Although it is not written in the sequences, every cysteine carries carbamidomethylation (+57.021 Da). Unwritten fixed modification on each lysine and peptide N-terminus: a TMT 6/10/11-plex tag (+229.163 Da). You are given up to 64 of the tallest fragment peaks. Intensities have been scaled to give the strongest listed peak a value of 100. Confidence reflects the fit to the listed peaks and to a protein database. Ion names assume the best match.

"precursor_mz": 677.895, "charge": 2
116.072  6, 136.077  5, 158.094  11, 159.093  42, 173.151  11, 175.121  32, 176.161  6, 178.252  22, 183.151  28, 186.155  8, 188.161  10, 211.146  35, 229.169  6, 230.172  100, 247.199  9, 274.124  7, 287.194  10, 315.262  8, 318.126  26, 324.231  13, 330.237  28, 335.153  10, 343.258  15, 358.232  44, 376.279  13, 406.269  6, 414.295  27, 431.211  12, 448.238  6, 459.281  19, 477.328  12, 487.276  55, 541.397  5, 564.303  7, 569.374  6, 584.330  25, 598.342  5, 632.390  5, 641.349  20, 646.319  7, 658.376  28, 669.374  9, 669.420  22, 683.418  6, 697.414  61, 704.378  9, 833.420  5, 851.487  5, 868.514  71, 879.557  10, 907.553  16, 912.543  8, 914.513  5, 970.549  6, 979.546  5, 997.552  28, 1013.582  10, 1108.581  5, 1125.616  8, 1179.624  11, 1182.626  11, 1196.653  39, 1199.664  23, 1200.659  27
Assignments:
m/z 175.121: y1
m/z 335.153: y2
m/z 448.238: y3
m/z 658.376: y5
m/z 868.514: y7
m/z 997.552: y8
m/z 358.232: b1
m/z 487.276: b2
m/z 584.330: b3
m/z 697.414: b4
m/z 907.553: b6
m/z 158.094: y1-NH3
m/z 318.126: y2-NH3
m/z 431.211: y3-NH3
m/z 641.349: y5-NH3
m/z 851.487: y7-NH3
m/z 979.546: y8-H2O
m/z 330.237: a1
m/z 459.281: a2
m/z 669.420: a4
m/z 879.557: a6
m/z 183.151: internal PI-CO
m/z 211.146: internal PI
m/z 274.124: internal IC
m/z 324.231: internal IPI
m/z 230.172: whole tag
Possible identities:
1) QEPIPIICR (prob. 99%)
Modifications: only the fixed ones
Formula: C57[13C]4H104N15[15N]O16S
Monoisotopic mass: 1353.7641 Da
Intensity explained: 62%
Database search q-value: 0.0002
Protein: L-seryl-tRNA(Sec) selenium transferase (selA, B8FUK2)
Likely also present: LVVEQNIVGR, charge 2, m/z 678.42; its peaks: b3 541.397, b6 912.543, y8 914.513, y9 1013.582

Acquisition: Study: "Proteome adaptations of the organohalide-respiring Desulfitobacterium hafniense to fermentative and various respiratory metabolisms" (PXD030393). Taxon: Desulfitobacterium hafniense DCB-2. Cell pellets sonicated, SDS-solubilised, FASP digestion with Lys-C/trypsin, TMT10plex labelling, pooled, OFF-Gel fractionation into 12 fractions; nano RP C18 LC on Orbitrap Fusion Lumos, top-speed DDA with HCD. The sample: strain: DCB-2; material: cells; extract: OFF-Gel peptide fraction; fraction: 07. Protein digestion was performed with trypsin. The instrument was Orbitrap Fusion Lumos, and the fragmentation method was HCD.